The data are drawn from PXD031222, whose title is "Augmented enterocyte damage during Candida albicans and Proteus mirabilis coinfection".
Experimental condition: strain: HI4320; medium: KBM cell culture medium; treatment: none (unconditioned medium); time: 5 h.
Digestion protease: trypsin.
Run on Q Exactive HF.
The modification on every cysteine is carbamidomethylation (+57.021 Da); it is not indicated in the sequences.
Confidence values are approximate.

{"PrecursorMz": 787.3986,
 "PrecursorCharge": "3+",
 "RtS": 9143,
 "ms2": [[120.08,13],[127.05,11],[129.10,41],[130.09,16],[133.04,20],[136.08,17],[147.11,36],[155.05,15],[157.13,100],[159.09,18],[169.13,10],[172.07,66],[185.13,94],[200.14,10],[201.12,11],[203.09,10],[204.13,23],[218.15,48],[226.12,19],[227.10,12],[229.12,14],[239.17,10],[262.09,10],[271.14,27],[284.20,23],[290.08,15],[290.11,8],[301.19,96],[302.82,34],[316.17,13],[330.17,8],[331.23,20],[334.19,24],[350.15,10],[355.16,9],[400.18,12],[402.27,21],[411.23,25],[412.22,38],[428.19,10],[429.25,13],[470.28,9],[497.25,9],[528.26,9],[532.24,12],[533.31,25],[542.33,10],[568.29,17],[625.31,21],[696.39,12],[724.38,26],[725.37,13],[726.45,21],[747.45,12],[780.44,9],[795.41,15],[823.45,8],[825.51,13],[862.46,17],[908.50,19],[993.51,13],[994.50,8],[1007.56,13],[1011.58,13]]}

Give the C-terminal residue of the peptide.
Lysine, written K.

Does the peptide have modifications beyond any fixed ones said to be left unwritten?
No, nothing to report.

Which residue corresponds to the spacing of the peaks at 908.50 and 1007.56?
Difference 99.06, in line with valine (V) (residue mass 99.07).

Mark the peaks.
mz,ion
147.11,y(1) +K
218.15,y(2) +A
331.23,y(3) +I
402.27,y(4) +A
533.31,y(5) +M
747.45,y(7) +TI
862.46,y(8) +D
993.51,y(9) +M
185.13,b(2) +AI
284.20,b(3) +V
780.44,b(7)
908.50,b(9) +AG
1007.56,b(10) +V
129.10,y(1)-H2O
130.09,y(1)-NH3
200.14,y(2)-H2O
201.12,y(2)-NH3
157.13,a(2)
316.17,IMA internal
330.17,DTI internal
334.19,PVH internal
497.25,PVHY internal
568.29,PVHYA internal
625.31,PVHYAG internal
133.04,imm. C(cam)
136.08,imm. Y

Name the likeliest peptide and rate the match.
AIVPVHYAGVACEMDTIMAIAK, very strong, 99%
Further peaks fit a co-eluting peptide: GNVEYWVALIQPGK (2+), giving b(2) 172.07, y(2) 204.13, b(3) 271.14, y(3) 301.19, b(4) 400.18, y(4) 429.25, y(7) 726.45